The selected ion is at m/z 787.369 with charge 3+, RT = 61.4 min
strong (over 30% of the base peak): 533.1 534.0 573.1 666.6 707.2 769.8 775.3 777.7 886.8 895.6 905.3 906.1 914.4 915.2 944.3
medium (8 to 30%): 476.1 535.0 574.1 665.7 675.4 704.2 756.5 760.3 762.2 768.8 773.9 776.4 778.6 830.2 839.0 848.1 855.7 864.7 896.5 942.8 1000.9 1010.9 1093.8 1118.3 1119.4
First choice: YEELPEKFDVVYDTVGDGER
Confidence: high, 90%
Runners-up: nothing close
PTMs: none; Calculated monoisotopic mass: 2359.0856 Da; Cleavages seen: 5 of 19; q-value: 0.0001; Order not shown by the fragments: Y1-V11, Y12-V15, G18-E19
Fragment ions:
476.1	y4
533.1	y5
534.0	y5 M+1
675.4	b11 2+
864.7	y15 2+ or b14 2+
914.4	b15 2+
942.8	b16 2+
1000.9	b17 2+
1093.8	b19 2+

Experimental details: The protease here was trypsin. The method of fragmentation was CID. Fragment tolerance: 0.5 m/z.